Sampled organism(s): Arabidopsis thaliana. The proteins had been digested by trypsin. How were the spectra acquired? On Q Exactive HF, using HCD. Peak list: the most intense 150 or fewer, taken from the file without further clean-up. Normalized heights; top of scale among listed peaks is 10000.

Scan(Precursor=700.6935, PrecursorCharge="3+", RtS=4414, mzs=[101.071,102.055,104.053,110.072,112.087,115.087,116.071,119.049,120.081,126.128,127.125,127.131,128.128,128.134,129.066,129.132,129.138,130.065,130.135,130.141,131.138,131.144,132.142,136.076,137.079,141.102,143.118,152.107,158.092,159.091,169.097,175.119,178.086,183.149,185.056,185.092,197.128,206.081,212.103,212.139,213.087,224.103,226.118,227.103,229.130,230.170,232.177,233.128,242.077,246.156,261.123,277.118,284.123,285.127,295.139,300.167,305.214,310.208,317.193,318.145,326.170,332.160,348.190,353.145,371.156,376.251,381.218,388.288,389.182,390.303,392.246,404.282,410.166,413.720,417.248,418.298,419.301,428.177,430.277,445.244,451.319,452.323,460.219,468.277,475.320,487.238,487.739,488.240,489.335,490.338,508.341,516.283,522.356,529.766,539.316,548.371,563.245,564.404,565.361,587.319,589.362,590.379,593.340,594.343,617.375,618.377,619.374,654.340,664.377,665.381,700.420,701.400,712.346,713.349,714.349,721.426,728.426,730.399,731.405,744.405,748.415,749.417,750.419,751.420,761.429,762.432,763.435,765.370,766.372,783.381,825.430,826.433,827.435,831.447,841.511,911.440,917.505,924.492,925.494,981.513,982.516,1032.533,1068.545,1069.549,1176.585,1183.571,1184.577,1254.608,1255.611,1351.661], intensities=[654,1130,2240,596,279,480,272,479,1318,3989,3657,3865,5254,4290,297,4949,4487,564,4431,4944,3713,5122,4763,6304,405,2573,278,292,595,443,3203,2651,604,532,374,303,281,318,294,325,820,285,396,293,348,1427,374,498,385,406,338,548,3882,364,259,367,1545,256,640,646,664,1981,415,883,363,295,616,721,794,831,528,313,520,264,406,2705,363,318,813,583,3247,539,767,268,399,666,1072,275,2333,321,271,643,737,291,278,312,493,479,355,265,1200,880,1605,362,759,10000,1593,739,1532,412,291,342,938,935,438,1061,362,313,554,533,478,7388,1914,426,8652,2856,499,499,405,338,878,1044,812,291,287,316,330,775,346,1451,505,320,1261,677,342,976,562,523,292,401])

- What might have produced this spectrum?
  * (+304.21)-LAEMPADSGYPAYLAAR (almost certain, 99%)

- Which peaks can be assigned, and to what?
  imm(E) = 102.055; imm(M) = 104.053; imm(R-NH3) = 112.087; reporter ion = 126.128; reporter ion = 127.125; reporter ion = 127.131; reporter ion = 128.128; reporter ion = 128.134; reporter ion = 129.132; reporter ion = 129.138; reporter ion = 130.135; reporter ion = 130.141; reporter ion = 131.138; reporter ion = 131.144; reporter ion = 132.142; imm(Y) = 136.076; imm(Y) M+1 = 137.079; int(PA-CO) = 141.102; y1-NH3 = 158.092; int(PA) = 169.097; y1 = 175.119; y2-NH3 = 229.130; int(YP-CO) = 233.128; y2 = 246.156; int(YP) = 261.123; int(PAD) = 284.123; int(PAD) M+1 = 285.127; y3-NH3 = 300.167; tag ion = 305.214; y3 = 317.193; int(GYP) = 318.145; int(YPA) = 332.160; int(AYL) = 348.190; int(PADS) = 371.156; y7++ = 381.218; int(GYPA) = 389.182; a1 = 390.303; b1 = 418.298; b1 M+1 = 419.301; int(PADSG) = 428.177; y4 = 430.277; int(PAYL) = 445.244; b2 = 489.335; b2 M+1 = 490.338; int(PAYLA) = 516.283; int(PAYLAA) = 587.319; a3 = 590.379; y5 = 593.340; y5 M+1 = 594.343; b3 = 618.377; y6 = 664.377; y6 M+1 = 665.381; a4 = 721.426; b4-H2O = 731.405; y7-NH3 = 744.405; b4 = 749.417; b4 M+1 = 750.419; b4 M+2 = 751.420; y7 = 761.429; y7 M+1 = 762.432; y7 M+2 = 763.435; b6 = 917.505; y8 = 924.492; y8 M+1 = 925.494; y9 = 981.513; y9 M+1 = 982.516; b7 = 1032.533; y10 = 1068.545; y10 M+1 = 1069.549; b9 = 1176.585; y11 = 1183.571; y11 M+1 = 1184.577; y12 = 1254.608; y12 M+1 = 1255.611; y13 = 1351.661

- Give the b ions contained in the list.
  b1, b2, b3, b4, b6, b7 and b9.